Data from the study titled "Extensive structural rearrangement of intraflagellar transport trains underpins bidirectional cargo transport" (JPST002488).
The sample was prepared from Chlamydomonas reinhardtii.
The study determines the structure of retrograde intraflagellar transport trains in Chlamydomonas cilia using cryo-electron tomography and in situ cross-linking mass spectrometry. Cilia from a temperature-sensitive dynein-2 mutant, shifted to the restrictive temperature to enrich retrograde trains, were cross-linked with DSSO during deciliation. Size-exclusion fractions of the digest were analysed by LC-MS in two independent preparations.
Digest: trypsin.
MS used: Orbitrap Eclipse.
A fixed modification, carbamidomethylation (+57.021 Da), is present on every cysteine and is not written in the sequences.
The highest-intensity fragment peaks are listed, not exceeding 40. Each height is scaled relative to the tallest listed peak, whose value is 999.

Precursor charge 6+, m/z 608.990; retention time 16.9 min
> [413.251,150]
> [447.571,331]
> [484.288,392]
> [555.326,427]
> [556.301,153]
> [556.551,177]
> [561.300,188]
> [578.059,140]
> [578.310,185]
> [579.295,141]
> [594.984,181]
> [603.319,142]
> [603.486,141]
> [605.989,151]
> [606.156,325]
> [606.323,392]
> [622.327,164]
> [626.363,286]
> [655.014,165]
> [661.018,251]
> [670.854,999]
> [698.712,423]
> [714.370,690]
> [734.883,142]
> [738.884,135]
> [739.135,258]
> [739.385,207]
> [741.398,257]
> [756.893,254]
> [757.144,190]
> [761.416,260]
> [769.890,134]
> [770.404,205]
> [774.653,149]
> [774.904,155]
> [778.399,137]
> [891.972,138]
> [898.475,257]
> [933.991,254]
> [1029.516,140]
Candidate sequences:
  KAAAAAAAAGAAHAAKNEHVPTLQSPTLMHSLGTLDR (prob. 90%)
PTMs: none
Chemical formula: C156H258N50O49S
Calculated monoisotopic mass: 3647.8954 Da
Matched intensity: 72%
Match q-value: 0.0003
Protein match: Uncharacterized protein (CHLRE_12g536550v5, A8IVI0)
Residues: 229-265
Observed mass: 3647.896 Da
Residues the ladder does not order: K1-A5, A9-V20, P21-T22, T27-L28, S31-L32, G33-R37
Ions assigned: {"413.251": "b5", "447.571": "y12(3+)", "484.288": "b6", "555.326": "b7", "561.300": "y5", "594.984": "b20(3+)", "605.989": "prec-H2O(6+)", "606.156": "prec-NH3(6+)", "606.323": "prec-NH3(6+) isotope", "622.327": "y11(2+)", "626.363": "b8", "661.018": "b22(3+)", "670.854": "y12(2+)", "698.712": "b23(3+)", "714.370": "y13(2+)", "741.398": "b24(3+)", "761.416": "y7", "769.890": "y14-NH3(2+)", "770.404": "b25(3+)", "778.399": "y14(2+)", "891.972": "b20(2+)", "898.475": "y8", "933.991": "y17(2+)", "1029.516": "y9"}